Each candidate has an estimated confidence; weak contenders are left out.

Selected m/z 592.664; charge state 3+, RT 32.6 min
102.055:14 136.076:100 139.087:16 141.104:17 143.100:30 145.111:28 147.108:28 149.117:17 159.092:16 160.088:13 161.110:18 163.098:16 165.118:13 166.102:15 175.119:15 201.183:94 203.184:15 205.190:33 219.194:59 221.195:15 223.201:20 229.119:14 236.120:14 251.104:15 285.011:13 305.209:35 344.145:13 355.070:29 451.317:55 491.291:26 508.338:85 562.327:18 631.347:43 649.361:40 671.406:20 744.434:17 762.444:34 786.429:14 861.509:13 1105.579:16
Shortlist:
#1 [+304.2054]-WASLVEDYGK[+304.2054], 99%
Elemental formula: C68[13C]14H126N18[15N]2O23
Calculated mass: 1774.9715 Da
Observed mass: 1774.970 Da
Annotation:
102.055 14 imm. E
136.076 100 imm. Y
139.087 16 unassigned
141.104 17 unassigned
143.100 30 unassigned
145.111 28 unassigned
147.108 28 unassigned
149.117 17 unassigned
159.092 16 imm. W
160.088 13 unassigned
161.110 18 unassigned
163.098 16 unassigned
165.118 13 unassigned
166.102 15 unassigned
175.119 15 unassigned
201.183 94 unassigned
203.184 15 unassigned
205.190 33 unassigned
219.194 59 unassigned
221.195 15 unassigned
223.201 20 unassigned
229.119 14 VE internal
236.120 14 unassigned
251.104 15 unassigned
285.011 13 unassigned
305.209 35 intact tag
344.145 13 VED internal
355.070 29 unassigned
451.317 55 y1
491.291 26 b1
508.338 85 y2
562.327 18 b2
631.347 43 b3-18
649.361 40 b3
671.406 20 y3
744.434 17 b4-18
762.444 34 b4
786.429 14 y4
861.509 13 b5
1105.579 16 b7

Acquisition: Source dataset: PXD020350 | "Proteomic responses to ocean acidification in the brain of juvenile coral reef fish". Taxonomy: Acanthochromis polyacanthus. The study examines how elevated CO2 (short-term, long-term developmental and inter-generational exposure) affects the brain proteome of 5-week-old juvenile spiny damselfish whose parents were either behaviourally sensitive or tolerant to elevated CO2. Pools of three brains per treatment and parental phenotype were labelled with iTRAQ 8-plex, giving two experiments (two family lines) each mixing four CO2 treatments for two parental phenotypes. Digested with trypsin. Instrument: Q Exactive HF.